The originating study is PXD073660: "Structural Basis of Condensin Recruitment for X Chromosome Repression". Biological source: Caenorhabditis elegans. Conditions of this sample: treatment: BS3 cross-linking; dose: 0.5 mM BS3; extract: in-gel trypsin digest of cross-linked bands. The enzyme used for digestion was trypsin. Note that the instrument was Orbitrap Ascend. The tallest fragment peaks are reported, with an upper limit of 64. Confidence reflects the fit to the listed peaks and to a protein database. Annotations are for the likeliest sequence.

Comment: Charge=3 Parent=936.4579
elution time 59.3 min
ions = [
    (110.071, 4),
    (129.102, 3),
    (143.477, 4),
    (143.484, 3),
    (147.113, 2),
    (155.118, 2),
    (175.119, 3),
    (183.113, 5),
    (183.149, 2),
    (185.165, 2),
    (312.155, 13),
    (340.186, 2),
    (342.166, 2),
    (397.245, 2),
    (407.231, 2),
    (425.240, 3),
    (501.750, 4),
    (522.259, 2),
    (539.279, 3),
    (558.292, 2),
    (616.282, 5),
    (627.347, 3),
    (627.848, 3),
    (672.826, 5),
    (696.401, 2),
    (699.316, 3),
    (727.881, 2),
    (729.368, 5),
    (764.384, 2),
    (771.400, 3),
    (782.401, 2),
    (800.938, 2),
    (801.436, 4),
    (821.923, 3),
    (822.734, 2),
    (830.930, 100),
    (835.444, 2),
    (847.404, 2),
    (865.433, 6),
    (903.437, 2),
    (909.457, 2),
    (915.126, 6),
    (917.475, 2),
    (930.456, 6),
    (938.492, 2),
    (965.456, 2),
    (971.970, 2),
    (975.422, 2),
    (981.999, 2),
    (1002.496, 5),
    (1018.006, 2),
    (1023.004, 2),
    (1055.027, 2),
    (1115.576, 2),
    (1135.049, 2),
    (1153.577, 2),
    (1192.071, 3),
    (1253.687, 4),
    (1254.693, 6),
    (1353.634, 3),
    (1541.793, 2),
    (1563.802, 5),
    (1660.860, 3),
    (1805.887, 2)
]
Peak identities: 147.113 (y1) | 407.231 (y3) | 522.259 (y4) | 764.384 (y6) | 865.433 (y7) | 1002.496 (y8) | 501.750 (y8²⁺) | 1115.576 (y9) | 558.292 (y9²⁺) | 727.881 (y12²⁺) | 1541.793 (y13) | 771.400 (y13²⁺) | 835.444 (y14²⁺) | 1055.027 (y17²⁺) | 1135.049 (y18²⁺) | 1192.071 (y19²⁺) | 183.113 (b2) | 312.155 (b3) | 425.240 (b4) | 539.279 (b5) | 699.316 (b6) | 975.422 (b8) | 1805.887 (b15) | 903.437 (b15²⁺) | 971.970 (b16²⁺) | 129.102 (y1-H2O) | 801.436 (y7-CH4SO) | 938.492 (y8-CH4SO) | 155.118 (a2) | 397.245 (a4) | 915.126 (parent-CH4SO³⁺) | 930.456 (parent-H2O³⁺) | 340.186 (int(PLE)) | 110.071 (H immonium)
Call: (+26.02)-VGELNC(+57.02)FEYKSPLEIHTIEDM(+15.99)IK
Chance of being right: 85%
Close rivals: -
Modifications: an acetaldehyde adduct on the N-terminus, carbamidomethylation on C6 and oxidation on M21
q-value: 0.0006
Source protein: Condensin complex subunit dpy-26 (dpy-26, G5EGE9)
Protein's organism: Caenorhabditis elegans
Measured neutral mass: 2806.352 Da